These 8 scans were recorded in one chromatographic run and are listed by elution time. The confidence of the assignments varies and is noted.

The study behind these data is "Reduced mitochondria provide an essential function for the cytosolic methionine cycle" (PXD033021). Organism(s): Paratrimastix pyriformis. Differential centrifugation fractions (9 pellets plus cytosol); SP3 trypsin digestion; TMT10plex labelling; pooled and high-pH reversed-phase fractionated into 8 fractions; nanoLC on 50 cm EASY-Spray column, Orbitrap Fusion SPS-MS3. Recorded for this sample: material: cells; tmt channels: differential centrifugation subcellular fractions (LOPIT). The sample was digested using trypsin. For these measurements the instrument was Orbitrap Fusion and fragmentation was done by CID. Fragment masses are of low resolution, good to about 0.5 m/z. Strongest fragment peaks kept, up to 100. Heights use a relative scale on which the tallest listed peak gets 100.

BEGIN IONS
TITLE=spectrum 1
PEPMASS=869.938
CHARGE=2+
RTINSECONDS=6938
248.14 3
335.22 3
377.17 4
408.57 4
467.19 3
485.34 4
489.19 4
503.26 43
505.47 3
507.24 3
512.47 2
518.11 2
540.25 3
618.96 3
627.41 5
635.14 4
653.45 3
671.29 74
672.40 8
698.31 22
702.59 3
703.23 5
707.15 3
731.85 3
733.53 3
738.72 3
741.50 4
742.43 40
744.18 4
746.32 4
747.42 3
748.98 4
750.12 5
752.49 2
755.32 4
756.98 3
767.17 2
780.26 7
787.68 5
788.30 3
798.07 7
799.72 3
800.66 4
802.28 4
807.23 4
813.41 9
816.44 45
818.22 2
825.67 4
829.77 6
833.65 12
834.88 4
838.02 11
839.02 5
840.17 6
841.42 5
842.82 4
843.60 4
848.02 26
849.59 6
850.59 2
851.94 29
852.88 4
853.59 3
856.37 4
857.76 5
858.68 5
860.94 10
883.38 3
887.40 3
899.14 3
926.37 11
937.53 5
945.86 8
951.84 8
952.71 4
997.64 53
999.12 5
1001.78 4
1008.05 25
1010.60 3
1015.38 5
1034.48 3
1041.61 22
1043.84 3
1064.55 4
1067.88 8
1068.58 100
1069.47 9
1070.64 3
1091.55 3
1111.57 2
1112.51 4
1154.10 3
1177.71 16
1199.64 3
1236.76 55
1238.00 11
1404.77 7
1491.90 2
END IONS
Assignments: y2 248.14, y3 335.22, b1 377.17, y5-H2O 485.34, y5 503.26, b2 540.25, b3 627.41, y7-H2O 653.45, y7 671.29, y7 iso1 672.40, b4 698.31, y8 742.43, y9 813.41, precursor-H2O++ 860.94, b6 926.37, b7 997.64, y11 1041.61, b8 1068.58, b8 iso1 1069.47, y12 1112.51, y13 1199.64, b10 1236.76, b12 1404.77, b13 1491.90
Sequence: [+229.1629]-FYSAPMAAPAPASTQ - 99%

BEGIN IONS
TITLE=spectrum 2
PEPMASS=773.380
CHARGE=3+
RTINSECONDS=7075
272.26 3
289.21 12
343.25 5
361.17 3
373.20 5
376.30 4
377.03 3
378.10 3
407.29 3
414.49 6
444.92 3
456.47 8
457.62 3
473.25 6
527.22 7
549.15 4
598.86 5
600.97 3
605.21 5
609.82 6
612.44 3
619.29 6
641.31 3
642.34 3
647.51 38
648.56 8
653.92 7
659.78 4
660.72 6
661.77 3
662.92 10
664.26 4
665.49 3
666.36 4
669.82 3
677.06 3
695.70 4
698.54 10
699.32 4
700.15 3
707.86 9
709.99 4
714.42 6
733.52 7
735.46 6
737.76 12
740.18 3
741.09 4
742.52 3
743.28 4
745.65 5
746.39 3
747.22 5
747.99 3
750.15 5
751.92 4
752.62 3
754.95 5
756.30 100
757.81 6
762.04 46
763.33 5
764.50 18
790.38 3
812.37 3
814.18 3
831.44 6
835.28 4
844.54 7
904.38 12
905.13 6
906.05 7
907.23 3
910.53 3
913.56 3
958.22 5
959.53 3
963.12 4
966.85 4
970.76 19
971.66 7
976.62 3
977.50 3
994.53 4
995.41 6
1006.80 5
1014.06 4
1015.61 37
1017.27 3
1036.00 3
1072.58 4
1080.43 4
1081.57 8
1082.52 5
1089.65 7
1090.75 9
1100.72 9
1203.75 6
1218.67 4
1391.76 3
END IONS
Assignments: y2-NH3 272.26, y2 289.21, y10++ 609.82, b10++ 662.92, y12++ 707.86, y6-H2O 756.30, y7 831.44, b6 904.38, y8-NH3 977.50, y8 994.53, b16++ 1015.61, y9 1081.57, y9 iso1 1082.52, b8 1100.72, y10 1218.67
Sequence: [+229.1629]-ELMGLMPVHSYGPC[+57.0215]LN[+0.9840]NR - 98%

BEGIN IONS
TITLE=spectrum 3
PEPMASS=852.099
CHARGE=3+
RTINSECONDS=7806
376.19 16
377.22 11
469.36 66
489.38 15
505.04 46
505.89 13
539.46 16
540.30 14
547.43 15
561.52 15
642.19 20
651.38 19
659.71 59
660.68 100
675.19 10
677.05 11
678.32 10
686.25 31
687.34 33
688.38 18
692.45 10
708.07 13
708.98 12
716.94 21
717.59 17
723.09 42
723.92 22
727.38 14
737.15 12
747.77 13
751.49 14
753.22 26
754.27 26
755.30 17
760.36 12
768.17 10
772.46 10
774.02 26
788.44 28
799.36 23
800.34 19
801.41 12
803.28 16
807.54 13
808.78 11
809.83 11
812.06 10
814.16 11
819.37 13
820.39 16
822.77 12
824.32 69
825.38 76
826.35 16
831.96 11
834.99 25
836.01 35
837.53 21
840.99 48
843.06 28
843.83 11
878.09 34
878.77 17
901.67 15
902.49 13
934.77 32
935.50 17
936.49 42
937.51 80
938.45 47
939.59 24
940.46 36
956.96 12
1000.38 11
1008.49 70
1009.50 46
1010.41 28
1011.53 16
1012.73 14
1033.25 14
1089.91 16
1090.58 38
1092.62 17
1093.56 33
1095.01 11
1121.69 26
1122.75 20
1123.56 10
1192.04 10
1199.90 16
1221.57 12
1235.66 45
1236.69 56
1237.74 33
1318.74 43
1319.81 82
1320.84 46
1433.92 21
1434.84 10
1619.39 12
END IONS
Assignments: y3 376.19, y11++ 659.71, y5 686.25, y12++ 716.94, b12++ 760.36, y6 799.36, b5 824.32, b14++ 878.09, b15++ 934.77, y7 936.49, b6 937.51, b6 iso1 938.45, b7 1008.49, b7 iso1 1009.50, b17++ 1089.91, y9 1092.62, b8 1121.69, b8 iso1 1122.75, y10 1221.57, b9 1235.66, y11 1318.74
Sequence: [+229.1629]-C[+57.0215]FTDAIALNPEGVHLFYSNR with an M+1 precursor - 95% / [+229.1629]-C[+57.0215]FTDAIALN[+0.9840]PEGVHLFYSNR - 5%

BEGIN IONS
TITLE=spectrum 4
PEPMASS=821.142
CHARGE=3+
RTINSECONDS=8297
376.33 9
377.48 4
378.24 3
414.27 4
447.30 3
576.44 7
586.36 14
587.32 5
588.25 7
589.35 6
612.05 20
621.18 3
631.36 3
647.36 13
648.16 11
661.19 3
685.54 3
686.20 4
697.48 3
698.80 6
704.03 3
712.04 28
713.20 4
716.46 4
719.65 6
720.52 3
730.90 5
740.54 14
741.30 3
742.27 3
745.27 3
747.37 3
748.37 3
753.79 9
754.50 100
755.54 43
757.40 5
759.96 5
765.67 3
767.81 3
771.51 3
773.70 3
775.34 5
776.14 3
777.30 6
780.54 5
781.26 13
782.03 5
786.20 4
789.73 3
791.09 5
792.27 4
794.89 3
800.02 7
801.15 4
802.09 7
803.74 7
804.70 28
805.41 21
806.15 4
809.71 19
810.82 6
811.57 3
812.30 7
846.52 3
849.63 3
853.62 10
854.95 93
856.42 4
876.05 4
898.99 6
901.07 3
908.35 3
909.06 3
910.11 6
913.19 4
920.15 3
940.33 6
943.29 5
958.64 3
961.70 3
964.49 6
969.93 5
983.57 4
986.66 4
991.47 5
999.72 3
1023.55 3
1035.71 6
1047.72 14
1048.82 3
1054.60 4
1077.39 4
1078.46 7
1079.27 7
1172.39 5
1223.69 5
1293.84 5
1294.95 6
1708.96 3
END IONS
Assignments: y1 376.33, y3 586.36, y3 iso1 587.32, b10++ 612.05, b11++ or y11-NH3++ 647.36, b12++ 712.04, b13++ 740.54, y5 754.50, y5 iso1 755.54, b14++ 804.70, b6 809.71, b6 iso1 810.82, y6 853.62, b15++ 854.95
Sequence: [+229.1629]-AGPLQIVNEAAEGEVPAPIK[+229.1629] - 90%

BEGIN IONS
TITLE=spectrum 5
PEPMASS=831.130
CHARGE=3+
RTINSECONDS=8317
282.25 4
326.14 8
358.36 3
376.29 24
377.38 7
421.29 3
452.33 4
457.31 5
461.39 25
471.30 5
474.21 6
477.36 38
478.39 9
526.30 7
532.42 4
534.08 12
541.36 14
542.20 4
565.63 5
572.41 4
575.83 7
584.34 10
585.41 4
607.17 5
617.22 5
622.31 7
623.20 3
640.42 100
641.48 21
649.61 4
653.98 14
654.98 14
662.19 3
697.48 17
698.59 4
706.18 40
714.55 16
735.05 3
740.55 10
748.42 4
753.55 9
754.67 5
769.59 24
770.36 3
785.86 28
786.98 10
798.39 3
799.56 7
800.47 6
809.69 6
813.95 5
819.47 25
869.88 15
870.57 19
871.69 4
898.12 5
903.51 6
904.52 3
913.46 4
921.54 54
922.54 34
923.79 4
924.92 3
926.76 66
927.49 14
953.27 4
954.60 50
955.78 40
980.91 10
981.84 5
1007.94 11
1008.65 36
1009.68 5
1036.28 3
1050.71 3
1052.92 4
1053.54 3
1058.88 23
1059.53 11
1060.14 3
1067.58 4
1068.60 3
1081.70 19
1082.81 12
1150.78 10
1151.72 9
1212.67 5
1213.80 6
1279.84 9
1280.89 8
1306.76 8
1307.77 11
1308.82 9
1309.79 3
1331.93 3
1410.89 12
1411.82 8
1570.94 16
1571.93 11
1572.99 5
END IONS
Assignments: y1 376.29, y6++ 461.39, b2 471.30, y2 477.36, y2 iso1 478.39, y7++ 541.36, b3 584.34, b3 iso1 585.41, y3-H2O 622.31, y3-H2O iso1 623.20, y3 640.42, y3 iso1 641.48, b4 697.48, b4 iso1 698.59, b10++ 706.18, y4 753.55, y4 iso1 754.67, y11++ 769.59, b11++ 785.86, b13++ 869.88, y13++ 898.12, y6-H2O 903.51, y6 921.54, y6 iso1 922.54, b14++ 926.76, b6 or y14++ 954.60, b15++ 1007.94, b16++ or y16-H2O++ 1058.88, y16++ 1067.58, y7 1081.70, y7 iso1 1082.81, b8 1150.78, b8 iso1 1151.72, y8 1212.67, b9 1279.84, b9 iso1 1280.89, b10 1410.89, b10 iso1 1411.82, b11 1570.94, b11 iso1 1571.93
Sequence: [+229.1629]-QLLLEQPVEMC[+57.0215]PALYTK[+229.1629] - 99%

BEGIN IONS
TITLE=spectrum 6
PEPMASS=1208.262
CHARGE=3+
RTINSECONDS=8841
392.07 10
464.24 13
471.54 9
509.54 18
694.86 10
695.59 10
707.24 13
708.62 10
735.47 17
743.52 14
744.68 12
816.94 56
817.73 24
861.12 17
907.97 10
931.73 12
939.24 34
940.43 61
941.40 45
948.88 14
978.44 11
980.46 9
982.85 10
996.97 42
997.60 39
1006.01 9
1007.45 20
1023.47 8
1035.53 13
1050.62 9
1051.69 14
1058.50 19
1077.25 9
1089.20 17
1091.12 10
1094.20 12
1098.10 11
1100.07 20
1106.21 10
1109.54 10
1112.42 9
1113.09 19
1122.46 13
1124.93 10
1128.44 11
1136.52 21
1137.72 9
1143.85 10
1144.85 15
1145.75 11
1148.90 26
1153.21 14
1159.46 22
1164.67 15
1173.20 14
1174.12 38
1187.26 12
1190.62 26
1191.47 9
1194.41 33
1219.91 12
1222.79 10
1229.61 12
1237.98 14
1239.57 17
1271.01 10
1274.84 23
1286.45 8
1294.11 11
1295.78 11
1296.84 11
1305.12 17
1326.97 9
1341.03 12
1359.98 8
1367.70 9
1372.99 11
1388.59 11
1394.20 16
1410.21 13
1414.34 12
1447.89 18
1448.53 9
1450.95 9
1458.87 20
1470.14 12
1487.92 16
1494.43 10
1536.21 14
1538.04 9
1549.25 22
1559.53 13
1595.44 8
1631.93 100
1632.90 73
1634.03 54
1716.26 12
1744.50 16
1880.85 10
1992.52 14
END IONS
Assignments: y6 707.24, b14++ 940.43, b15++ 996.97, y9 1035.53, y10 1136.52, y10 iso1 1137.72, b9 1274.84, y13 1447.89, b24++ 1458.87, b11 1487.92, b25++ 1494.43, y15 1631.93, y15 iso1 1632.90
Sequence: [+229.1629]-VHLMNTDYANVFQ[+0.9840]DLPSPLTTQSIAEAC[+57.0215]TR - 40% / [+229.1629]-VHLMNTDYANVFQDLPSPLTTQ[+0.9840]SIAEAC[+57.0215]TR - 30%

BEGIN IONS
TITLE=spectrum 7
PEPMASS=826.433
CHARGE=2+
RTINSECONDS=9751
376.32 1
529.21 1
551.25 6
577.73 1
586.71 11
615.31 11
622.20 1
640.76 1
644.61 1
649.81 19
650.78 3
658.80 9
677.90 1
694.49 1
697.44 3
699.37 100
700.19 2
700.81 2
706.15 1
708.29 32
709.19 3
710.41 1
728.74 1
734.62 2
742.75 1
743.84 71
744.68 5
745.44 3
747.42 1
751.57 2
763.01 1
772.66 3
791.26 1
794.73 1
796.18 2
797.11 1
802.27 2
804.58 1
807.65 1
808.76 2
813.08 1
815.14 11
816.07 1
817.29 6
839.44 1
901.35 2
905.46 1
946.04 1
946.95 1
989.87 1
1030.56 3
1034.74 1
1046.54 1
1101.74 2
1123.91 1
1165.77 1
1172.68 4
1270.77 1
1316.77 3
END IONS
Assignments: y6 551.25, y8 751.57, b5 772.66, b6 901.35, b7 1030.56, b8 1101.74, b9 1172.68, b11 1316.77
Sequence: [+229.1629]-IMANIEEAAGSVAF - 90%

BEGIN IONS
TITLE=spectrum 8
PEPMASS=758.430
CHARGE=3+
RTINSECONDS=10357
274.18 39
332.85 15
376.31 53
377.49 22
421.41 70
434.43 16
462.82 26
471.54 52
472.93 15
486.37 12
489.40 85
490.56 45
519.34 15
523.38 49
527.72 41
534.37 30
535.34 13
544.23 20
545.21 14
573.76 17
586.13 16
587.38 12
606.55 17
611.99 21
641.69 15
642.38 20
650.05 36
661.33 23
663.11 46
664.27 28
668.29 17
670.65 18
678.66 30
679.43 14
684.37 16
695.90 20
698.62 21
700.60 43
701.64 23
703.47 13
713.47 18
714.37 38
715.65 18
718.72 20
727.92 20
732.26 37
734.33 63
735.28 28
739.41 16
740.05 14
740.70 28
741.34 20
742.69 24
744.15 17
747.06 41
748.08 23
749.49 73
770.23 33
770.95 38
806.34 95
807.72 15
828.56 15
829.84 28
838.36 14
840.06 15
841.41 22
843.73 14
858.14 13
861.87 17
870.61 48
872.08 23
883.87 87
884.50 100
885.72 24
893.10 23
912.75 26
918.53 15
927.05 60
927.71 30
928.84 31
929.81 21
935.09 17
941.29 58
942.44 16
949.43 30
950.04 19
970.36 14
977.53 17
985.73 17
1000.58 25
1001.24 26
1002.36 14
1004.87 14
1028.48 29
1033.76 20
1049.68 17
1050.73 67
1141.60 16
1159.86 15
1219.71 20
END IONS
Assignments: y2 274.18, y3 421.41, y4 534.37, y4 iso1 535.34, b3 544.23, y5 663.11, b5 714.37, y6 734.33, y6 iso1 735.28, b13++ 770.23, b14++ 806.34, b6 828.56, y15++ 829.84, b15++ 870.61, y8 918.53, b16++ 927.05, b17++ 1000.58, y11 1219.71
Sequence: [+229.1629]-QSVAVNLIDADALAEIFVR - 99%